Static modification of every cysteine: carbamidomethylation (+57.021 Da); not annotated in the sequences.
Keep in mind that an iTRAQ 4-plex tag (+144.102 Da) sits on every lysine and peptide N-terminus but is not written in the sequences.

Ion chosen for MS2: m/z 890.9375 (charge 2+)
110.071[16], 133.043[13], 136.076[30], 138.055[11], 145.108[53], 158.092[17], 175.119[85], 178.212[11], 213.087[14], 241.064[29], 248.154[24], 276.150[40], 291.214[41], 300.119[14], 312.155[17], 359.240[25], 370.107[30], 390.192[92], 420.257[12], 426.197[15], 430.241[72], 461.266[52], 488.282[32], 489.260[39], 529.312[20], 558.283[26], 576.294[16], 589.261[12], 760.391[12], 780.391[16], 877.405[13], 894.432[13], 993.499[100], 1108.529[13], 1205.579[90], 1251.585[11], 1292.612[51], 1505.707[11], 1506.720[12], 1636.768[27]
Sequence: MNVSPDVNYEELAR - 0.99
Modified residues: only the fixed ones; Backbone bonds with an ion: 11 of 13; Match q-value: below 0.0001; Observed mass: 1779.860 Da; Residues the ladder does not order: Y9-E10, L12-A13
Labelled peaks: y1 (175.119); y3 (359.240); y4 (488.282); y6 (780.391); y7 (894.432); y8 (993.499); y9 (1108.529); y10 (1205.579); y11 (1292.612); b1 (276.150); b2 (390.192); b3 (489.260); b4 (576.294); y1-17 (158.092); y7-17 (877.405); b4-18 (558.283); a1 (248.154); a3 (461.266); internal PD (213.087); internal SPD (300.119); internal PDV (312.155); internal PDVN (426.197); internal PDVNY (589.261); imm(Y) (136.076); cleaved tag (145.108)

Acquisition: Sample: Mus musculus. Conditions of this sample: material: sperm; itraq mix: Cmtm4 knockout and wild type. The digestion used trypsin. Measured on Q Exactive.